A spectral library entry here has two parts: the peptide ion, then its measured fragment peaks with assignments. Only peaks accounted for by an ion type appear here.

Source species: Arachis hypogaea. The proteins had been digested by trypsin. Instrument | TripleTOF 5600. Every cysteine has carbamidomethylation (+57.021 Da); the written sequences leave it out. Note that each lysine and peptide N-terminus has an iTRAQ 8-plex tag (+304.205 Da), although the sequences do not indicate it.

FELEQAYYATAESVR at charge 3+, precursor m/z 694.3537
[
    136.074  1000 Imm-Y
    175.118  204 y1
    361.215  96 y3
    452.278  253 b1
    553.322  104 a2
    581.324  571 b2
    662.349  157 y6
    666.410  76 a3
    733.392  225 y7
    823.445  227 b4
    896.438  282 y8
    951.512  160 b5
    1022.555  105 b6
    1185.600  76 b7
]
Confidence in the match: near certain, 99%

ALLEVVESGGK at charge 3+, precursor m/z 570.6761
[
    376.246  912 b1
    451.311  370 y1
    461.333  162 a2
    489.324  1000 b2
    508.338  184 y2
    565.352  218 y3
    574.416  98 a3
    602.407  359 b3
    652.394  217 y4
    731.454  799 b4
    781.428  121 y5
    830.527  154 b5
]
Confidence in the match: near certain, 99%

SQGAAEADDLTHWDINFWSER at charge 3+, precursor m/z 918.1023
[
    110.071  744 Imm-H
    159.089  169 Imm-W
    175.118  287 y1
    239.113  173 int(TH)
    391.195  222 y3
    392.243  229 b1
    520.309  163 b2
    577.273  132 y4
    577.325  271 b3
    648.358  363 b4
    719.387  202 b5
    838.394  298 y6
    848.445  283 b6
    951.467  647 y7
    1034.499  120 b8
    1066.492  668 y8
    1149.540  409 b9
    1252.578  1000 y9
    1345.657  148 b11-H2O
    1363.691  132 b11
    1389.631  191 y10
    1490.689  141 y11
    2752.297  594 precursor
]
Confidence in the match: near certain, 99%

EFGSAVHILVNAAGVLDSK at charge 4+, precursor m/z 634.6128
[
    110.070  612 Imm-H
    451.316  437 y1
    516.781  583 b7^2
    538.343  1000 y2
    653.381  542 y3
    679.385  347 b10^2
    766.467  221 y4
    895.469  918 b6
    1032.539  144 b7
    1145.608  599 b8
    1258.698  724 b9
    1471.818  420 b11
    1542.869  186 b12
    1613.892  288 b13
    1670.914  443 b14
]
Confidence in the match: near certain, 99%